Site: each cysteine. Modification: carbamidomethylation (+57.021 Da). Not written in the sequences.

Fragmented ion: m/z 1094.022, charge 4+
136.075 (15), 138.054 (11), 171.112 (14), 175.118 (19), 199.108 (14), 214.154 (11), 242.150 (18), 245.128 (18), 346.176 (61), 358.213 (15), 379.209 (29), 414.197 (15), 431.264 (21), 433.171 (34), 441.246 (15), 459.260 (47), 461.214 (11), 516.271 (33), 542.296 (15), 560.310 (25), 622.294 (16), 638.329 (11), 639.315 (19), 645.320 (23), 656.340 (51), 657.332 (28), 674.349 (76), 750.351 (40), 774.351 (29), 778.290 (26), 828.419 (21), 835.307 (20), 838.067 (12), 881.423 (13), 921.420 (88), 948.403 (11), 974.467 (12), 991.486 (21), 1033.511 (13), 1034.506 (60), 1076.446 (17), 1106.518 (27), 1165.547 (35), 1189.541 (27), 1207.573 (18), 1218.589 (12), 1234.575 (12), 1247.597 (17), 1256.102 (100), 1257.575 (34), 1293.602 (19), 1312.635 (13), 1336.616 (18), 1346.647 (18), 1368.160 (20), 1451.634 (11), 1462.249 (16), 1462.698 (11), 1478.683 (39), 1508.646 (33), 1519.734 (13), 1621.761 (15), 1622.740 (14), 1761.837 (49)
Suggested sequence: TPFITNPGYDTEN(deam)GIQLPGTTHQQPSVGQQMIFEEHGFR
Reliability: 0.70
Could also be: PTFITNPGYDTEN(deam)GIQLPGTTHQQPSVGQQMIFEEHGFR [0.20]
The peaks leave doubt about the order of one residue pair.
Ion assignments (first sequence): {"imm. Y": 136.075, "a(2)": 171.112, "y(1)": 175.118, "b(2)": 199.108, "IQ-CO internal": 214.154, "IQ internal": 242.150, "PF internal": 245.128, "b(3)": 346.176, "PFI internal": 358.213, "y(3)": 379.209, "N(deam)GIQ internal": 414.197, "a(4)": 431.264, "PGYD internal": 433.171, "b(4)-H2O": 441.246, "b(4)": 459.260, "y(7)^2+": 461.214, "y(4)": 516.271, "b(5)-H2O": 542.296, "b(5)": 560.310, "PGTTHQ internal": 622.294, "b(6)-H2O": 656.340, "b(6)-NH3": 657.332, "b(6)": 674.349, "y(6)": 774.351, "b(8)": 828.419, "y(15)^2+": 881.423, "y(7)": 921.420, "b(9)-NH3": 974.467, "b(9)": 991.486, "y(8)": 1034.506, "b(10)": 1106.518, "y(9)": 1165.547, "b(11)-H2O": 1189.541, "b(11)": 1207.573, "y(22)^2+": 1256.102, "y(10)": 1293.602, "y(23)^2+": 1312.635, "b(12)": 1336.616, "y(24)-NH3^2+": 1368.160, "b(13)": 1451.634, "y(12)": 1478.683, "b(14)": 1508.646, "y(15)": 1761.837}

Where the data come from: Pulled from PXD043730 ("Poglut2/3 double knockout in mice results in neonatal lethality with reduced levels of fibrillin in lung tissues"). The sample was sourced from Mus musculus. Protease for the digest: trypsin. MS2 spectra: HCD, acquired on Q Exactive.